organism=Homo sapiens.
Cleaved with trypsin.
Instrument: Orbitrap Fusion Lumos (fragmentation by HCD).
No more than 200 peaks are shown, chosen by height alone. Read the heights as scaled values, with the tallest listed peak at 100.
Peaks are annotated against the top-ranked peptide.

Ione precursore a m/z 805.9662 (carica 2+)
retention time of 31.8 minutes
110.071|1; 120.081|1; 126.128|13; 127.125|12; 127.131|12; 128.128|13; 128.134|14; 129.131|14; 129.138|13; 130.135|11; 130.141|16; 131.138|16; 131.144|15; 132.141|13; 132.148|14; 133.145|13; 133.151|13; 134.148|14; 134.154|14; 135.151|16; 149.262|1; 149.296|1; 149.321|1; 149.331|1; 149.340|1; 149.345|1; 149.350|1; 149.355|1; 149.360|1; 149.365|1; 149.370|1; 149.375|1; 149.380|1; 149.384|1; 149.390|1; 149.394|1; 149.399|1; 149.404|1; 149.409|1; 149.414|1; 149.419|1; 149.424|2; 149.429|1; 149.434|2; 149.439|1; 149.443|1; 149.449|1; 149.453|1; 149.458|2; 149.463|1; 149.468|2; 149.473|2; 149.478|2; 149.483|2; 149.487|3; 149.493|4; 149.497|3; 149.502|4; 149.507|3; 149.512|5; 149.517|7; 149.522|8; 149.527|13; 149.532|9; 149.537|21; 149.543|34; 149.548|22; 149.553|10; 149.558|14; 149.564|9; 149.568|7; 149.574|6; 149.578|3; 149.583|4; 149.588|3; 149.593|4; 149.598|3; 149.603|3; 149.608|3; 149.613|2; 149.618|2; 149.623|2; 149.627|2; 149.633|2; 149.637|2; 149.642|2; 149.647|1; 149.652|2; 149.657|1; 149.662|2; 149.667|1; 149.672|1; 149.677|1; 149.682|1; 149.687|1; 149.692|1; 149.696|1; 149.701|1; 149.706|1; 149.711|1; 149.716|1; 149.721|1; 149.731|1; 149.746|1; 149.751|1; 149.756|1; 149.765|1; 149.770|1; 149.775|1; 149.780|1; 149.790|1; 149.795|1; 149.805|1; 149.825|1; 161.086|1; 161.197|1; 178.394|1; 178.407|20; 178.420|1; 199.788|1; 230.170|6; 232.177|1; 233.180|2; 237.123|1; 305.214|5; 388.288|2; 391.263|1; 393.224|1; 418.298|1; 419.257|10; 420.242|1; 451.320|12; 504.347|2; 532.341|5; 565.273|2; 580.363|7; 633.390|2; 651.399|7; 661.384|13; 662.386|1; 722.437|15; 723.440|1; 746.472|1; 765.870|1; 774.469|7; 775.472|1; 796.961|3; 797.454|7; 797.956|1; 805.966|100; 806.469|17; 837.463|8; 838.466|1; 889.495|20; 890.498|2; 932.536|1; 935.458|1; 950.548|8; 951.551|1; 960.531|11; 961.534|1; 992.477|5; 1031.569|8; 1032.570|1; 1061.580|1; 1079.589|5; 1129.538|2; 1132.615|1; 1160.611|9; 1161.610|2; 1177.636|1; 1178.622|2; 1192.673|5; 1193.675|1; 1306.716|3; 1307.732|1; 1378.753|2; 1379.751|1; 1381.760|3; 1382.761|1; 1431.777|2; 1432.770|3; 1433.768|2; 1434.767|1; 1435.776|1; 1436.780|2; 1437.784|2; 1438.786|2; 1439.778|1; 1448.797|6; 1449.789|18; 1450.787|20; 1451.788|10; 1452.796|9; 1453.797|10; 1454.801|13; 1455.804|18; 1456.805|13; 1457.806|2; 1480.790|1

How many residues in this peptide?
9 residues in total.

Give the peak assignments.
y(1) 451.320
y(2) 580.363
y(3) 651.399
y(4) 722.437
y(5) 837.463
y(6) 950.548
y(7) 1079.589
y(8) 1192.673
b(1) 419.257
b(2) 532.341
b(3) 661.384
b(4) 774.469
b(5) 889.495
b(6) 960.531
b(7) 1031.569
b(8) 1160.611
y(6)-H2O 932.536
y(7)-H2O 1061.580
a(1) 391.263
a(2) 504.347
a(3) 633.390
a(4) 746.472
a(8) 1132.615
prec-H2O^2 796.961
prec-NH3^2 797.454
prec^2 805.966
whole tag 305.214
reporter 126.128
reporter 127.125
reporter 127.131
reporter 128.128
reporter 128.134
reporter 129.131
reporter 129.138
reporter 130.135
reporter 130.141
reporter 131.138
reporter 131.144
reporter 132.141
reporter 132.148
reporter 133.145
reporter 133.151
reporter 134.148
reporter 134.154
reporter 135.151
b(3) iso1 662.386
y(4) iso1 723.440
b(4) iso1 775.472
prec-NH3^2 iso1 797.956
prec^2 iso1 806.469
y(5) iso1 838.466
b(5) iso1 890.498
y(6) iso1 951.551
b(6) iso1 961.534
b(7) iso1 1032.570
b(8) iso1 1161.610
y(8) iso1 1193.675

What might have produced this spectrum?
[+304.2071]-NLELDAAEK[+304.2071] - very high, 99%

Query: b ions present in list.
b1, b2, b3, b4, b5, b6, b7 and b8.